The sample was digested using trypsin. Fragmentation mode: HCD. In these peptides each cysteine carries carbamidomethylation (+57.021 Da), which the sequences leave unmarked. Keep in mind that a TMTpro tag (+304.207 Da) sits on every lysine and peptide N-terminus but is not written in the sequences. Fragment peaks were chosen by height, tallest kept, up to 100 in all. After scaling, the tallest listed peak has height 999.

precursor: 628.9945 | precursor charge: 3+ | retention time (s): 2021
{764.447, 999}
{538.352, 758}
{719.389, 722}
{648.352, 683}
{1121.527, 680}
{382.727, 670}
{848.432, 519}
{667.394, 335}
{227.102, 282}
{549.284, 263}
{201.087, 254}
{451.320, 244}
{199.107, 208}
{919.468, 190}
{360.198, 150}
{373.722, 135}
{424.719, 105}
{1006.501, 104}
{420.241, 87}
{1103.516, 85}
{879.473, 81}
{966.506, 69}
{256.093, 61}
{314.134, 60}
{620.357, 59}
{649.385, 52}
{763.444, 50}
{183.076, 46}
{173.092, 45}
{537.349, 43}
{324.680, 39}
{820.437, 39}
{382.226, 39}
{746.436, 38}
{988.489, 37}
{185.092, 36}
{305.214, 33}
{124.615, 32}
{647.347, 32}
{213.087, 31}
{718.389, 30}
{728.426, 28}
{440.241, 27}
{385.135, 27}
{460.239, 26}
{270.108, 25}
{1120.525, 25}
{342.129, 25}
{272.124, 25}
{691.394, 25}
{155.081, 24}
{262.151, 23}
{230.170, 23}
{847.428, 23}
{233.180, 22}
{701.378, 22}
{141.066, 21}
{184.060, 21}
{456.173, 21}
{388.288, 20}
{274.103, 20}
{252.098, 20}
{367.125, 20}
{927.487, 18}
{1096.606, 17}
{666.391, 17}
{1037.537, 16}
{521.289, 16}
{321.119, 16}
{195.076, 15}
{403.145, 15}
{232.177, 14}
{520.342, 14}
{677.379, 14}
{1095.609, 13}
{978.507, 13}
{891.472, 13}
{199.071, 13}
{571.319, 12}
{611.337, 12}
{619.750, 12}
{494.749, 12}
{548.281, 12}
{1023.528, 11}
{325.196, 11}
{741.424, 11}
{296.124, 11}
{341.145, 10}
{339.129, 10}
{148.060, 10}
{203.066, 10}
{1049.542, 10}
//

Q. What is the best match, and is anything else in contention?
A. DEVAEASDPESK [0.99]

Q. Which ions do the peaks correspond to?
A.
764.447	y(4)
538.352	y(2)
719.389	b(4)
648.352	b(3)
1121.527	b(8)
382.727	y(4)++
848.432	b(5)
667.394	y(3)
227.102	PE internal
549.284	b(2)
201.087	AE internal
451.320	y(1)
199.107	PE-CO internal
919.468	b(6)
373.722	y(4)-H2O++
1006.501	b(7)
420.241	b(1)
1103.516	b(8)-H2O
879.473	y(5)
966.506	y(6)
256.093	ASD-H2O internal
314.134	PES internal
620.357	a(3)
649.385	y(3)-H2O
183.076	AE-H2O internal
173.092	AE-CO internal
820.437	a(5)
746.436	y(4)-H2O
988.489	b(7)-H2O
185.092	DP-CO internal
305.214	tag ion
213.087	DP internal
440.241	y(5)++
342.129	DPE internal
272.124	AEA internal
691.394	a(4)
701.378	b(4)-H2O
274.103	ASD internal
1037.537	y(7)
521.289	a(2)
403.145	EASD internal
520.342	y(2)-H2O
978.507	a(7)
891.472	a(6)
325.196	y(3)-H2O++
296.124	PES-H2O internal
203.066	SD internal

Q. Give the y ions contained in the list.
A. y1, y2, y3, y4, y5, y6 and y7.

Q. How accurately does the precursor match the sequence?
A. We calculate m/z 628.9943, so the error is +0.4 ppm.

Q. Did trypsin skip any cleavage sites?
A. Zero missed sites.